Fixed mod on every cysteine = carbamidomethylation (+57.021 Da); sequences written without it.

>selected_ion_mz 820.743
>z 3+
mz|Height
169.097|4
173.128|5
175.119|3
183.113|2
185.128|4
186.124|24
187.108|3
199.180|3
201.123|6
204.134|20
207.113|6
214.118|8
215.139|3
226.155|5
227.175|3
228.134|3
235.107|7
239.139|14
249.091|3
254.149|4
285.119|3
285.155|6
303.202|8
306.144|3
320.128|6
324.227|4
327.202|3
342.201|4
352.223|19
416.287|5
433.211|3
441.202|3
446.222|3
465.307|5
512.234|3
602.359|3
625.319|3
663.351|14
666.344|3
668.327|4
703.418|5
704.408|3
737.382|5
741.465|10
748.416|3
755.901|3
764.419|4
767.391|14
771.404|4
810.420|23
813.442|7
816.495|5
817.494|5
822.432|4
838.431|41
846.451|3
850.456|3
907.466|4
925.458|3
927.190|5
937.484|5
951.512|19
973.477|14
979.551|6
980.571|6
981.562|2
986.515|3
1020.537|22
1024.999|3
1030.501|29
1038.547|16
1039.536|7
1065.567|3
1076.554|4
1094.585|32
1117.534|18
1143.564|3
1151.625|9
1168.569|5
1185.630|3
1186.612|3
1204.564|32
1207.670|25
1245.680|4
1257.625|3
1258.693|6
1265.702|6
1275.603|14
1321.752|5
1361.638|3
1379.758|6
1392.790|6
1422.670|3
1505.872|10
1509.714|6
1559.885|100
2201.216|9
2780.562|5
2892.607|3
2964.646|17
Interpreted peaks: y2-H2O 186.124 | y2-NH3 187.108 | y2 204.134 | y3 303.202 | int. SFA 306.144 | b3 327.202 | y4 416.287 | int. PEDVA 512.234 | int. PEDVAI 625.319 | y6 663.351 | int. PKPEDV 666.344 | b6 668.327 | b7 767.391 | y7 810.420 | b8 838.431 | b9 951.512 | y8 973.477 | b10-H2O 1020.537 | y9 1030.501 | b10 1038.547 | y10 1117.534 | y11 1204.564 | y12 1275.603 | y13 1422.670 | y14 1509.714
Top hit: TPKPEDVAISFASSGYFSCLVGK (near certain)
Mods: only the fixed ones; Calculated mass: 2459.2043 Da; Matched intensity: 40%; Backbone bonds with an ion: 16 of 22; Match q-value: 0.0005; Precursor neutral mass: 2459.207 Da; Residues the ladder does not order: T1-K3, P4-D6, S18-C19, G22-K23

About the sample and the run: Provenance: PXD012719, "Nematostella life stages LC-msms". The biological source of the sample is Nematostella vectensis. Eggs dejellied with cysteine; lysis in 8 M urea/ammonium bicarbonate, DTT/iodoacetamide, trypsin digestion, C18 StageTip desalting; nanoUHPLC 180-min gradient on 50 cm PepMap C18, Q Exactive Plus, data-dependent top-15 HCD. Peptides were generated by digestion with trypsin. Fragment m/z values are singly charged equivalents where a charge could be assigned, and as recorded otherwise.